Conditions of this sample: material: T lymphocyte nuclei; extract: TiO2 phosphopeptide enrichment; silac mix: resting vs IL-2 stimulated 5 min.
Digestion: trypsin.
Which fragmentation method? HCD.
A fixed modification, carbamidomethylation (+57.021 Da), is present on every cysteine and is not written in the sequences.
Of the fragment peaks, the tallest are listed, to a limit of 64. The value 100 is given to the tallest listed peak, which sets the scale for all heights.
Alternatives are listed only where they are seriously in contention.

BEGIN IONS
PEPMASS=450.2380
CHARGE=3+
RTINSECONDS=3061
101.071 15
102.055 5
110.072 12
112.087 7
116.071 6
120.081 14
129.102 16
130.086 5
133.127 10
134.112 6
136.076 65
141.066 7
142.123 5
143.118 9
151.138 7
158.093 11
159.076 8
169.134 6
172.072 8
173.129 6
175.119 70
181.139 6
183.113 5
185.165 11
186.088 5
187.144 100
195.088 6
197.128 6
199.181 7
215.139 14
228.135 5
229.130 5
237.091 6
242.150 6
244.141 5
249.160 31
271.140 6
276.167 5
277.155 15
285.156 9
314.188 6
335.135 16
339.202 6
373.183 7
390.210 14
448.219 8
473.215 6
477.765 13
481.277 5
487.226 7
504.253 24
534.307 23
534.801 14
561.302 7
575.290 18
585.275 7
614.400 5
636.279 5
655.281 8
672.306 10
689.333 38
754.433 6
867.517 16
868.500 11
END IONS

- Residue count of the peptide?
  It has 12 residues.

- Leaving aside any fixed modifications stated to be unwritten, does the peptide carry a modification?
  No reportable modification.

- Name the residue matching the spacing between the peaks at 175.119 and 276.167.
  Measured gap 101.048 versus residue mass 101.048: a match to threonine (T).

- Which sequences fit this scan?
  YLINGVNANNTR - 0.99

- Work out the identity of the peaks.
  175.119 -> y1; 136.076 -> Imm-Y; 689.333 -> y6; 249.160 -> a2; 504.253 -> y4; 575.290 -> y5; 277.155 -> b2; 390.210 -> y3; 158.093 -> y1-17; 672.306 -> y6-17; 285.156 -> internal ING; 487.226 -> y4-17; 373.183 -> y3-17; 112.087 -> Imm-R-17; 561.302 -> b5; 271.140 -> internal NGV; 276.167 -> y2

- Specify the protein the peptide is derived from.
  Structural maintenance of chromosomes protein 2 (SMC2, O95347), residues 115 to 126.

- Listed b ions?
  b2 and b5.

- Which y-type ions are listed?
  y1, y2, y3, y4, y5 and y6.

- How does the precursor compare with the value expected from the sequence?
  That is an error of +2.0 ppm, since the calculated m/z is 450.2371.